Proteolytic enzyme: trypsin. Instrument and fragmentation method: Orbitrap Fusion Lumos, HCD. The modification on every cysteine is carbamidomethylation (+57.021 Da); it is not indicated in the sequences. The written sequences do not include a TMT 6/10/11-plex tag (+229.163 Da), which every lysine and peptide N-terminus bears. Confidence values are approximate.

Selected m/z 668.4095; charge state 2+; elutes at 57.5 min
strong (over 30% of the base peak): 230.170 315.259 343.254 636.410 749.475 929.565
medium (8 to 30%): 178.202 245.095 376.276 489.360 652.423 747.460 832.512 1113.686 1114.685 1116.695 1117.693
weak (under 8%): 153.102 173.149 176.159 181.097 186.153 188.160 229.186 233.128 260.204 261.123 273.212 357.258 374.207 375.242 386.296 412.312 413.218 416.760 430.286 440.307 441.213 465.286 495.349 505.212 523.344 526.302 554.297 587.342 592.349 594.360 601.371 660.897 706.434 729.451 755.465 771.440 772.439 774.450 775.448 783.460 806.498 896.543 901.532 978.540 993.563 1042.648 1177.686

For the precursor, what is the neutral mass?
1334.804 Da. Working: subtract the proton mass 1.00728 from the m/z, then multiply by 2.

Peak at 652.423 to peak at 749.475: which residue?
That is a gap of 97.052, so it matches proline (P) (residue mass 97.053).

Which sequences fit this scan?
1. LPM(+15.99)PYLK [99%]

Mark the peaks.
230.17: intact tag, 315.26: a1, 343.25: b1, 374.21: internal-PYL, 375.24: y4^2, 376.28: y1, 412.31: a2, 440.31: b2, 489.36: y2, 505.21: internal-PM(+15.99)PY, 523.34: b3-CH4SO, 587.34: b3, 636.41: p-CH4SO^2, 652.42: y3, 749.48: y4, 783.46: b5-CH4SO, 832.51: y5-CH4SO, 896.54: b6-CH4SO, 929.57: y6-CH4SO, 993.56: y6

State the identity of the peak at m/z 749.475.
The ion y4 gives the peak at m/z 749.475; it corresponds to the last 4 residues (PYLK), charge 1+.

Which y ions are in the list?
y1, y2, y3, y4 and y6.